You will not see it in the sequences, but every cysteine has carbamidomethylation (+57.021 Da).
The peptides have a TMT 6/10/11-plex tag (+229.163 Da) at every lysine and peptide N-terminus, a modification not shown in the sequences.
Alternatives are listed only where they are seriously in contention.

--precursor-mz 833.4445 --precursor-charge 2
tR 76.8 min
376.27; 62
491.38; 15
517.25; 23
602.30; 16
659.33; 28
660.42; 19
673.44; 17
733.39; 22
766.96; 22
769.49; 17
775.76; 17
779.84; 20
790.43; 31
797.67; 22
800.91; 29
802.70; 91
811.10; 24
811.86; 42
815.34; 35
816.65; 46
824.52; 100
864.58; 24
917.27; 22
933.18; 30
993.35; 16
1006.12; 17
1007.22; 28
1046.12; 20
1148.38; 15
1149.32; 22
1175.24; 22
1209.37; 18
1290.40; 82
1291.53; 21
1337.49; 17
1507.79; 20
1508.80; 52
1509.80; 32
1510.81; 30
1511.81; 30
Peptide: VQSEEMLEDK
Reliability: 0.99
PTMs: only the fixed ones | Elemental formula: C65[13C]8H122N14[15N]2O25S | Theoretical neutral mass: 1664.8697 Da | Error: +2.9 ppm | Share of listed intensity explained: 36% | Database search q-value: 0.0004 | Organism: Homo sapiens
Fragment assignments: 376.27 y1; 491.38 y2; 733.39 y4; 864.58 y5; 993.35 y6; 1209.37 y8; 1337.49 y9; 673.44 b4; 933.18 b6; 1290.40 b9; 602.30 y3-H2O; 824.52 precursor-H2O++; 1291.53 b9 iso1

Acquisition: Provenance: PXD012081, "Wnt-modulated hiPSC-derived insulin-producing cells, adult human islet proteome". Material from Homo sapiens was analysed. Experimental condition: run type: fraction series; material: hiPSC-derived pancreatic endocrine cells and adult pancreatic islets (mixed in TMT pool); extract: basic pH reversed-phase peptide fraction. Protein digestion was performed with trypsin. Setup: Orbitrap Fusion, CID. Fragments were measured at unit resolution, so match them within 0.5 m/z.